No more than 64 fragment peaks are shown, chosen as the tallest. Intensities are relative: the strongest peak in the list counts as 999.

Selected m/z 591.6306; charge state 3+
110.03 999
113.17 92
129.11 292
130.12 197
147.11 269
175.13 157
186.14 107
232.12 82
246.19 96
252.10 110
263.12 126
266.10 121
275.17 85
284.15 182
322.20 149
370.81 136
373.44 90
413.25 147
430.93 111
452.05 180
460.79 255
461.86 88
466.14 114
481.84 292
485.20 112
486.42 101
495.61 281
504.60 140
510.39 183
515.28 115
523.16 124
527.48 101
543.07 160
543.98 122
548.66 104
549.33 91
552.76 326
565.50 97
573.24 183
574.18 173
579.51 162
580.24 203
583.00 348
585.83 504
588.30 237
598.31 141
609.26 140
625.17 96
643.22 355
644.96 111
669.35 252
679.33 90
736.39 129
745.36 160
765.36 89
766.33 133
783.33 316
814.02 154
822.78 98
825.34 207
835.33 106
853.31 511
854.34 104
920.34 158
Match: EDNRQPLHNALSNHK
Probability: 99%
Next best: -
Formula: C73H117N27O25
Theoretical neutral mass: 1771.8714 Da
Intensity explained: 55%
Cleavages seen: 10 of 14
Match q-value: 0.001
Taxon: Salmonella phage
Order not shown by the fragments: E1-R4, S12-N13
Peaks accounted for:
H immonium: 110.03
y1-H2O: 129.11
y1: 147.11
y2-H2O: 266.10
y2: 284.15
b5^2: 322.20
b6^2: 370.81
y8^2: 460.79
y4: 485.20
b8^2: 495.61
b4: 515.28
b9^2: 552.76
y5-H2O: 580.24
precursor-H2O^3: 585.83
b10^2: 588.30
y5: 598.31
b5: 643.22
b11^2: 644.96
y6: 669.35
b13^2: 745.36
y13^2 or y7-H2O: 765.36
y7: 783.33
b7-H2O: 835.33
b7: 853.31
b7 isotope: 854.34
y8: 920.34

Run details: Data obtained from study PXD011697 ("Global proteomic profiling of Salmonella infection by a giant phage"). The sample is from Salmonella phage SPN3US. Digestion protease: trypsin. The experiment used Orbitrap Fusion Lumos as its mass spectrometer. Fragment tolerance: 0.5 m/z.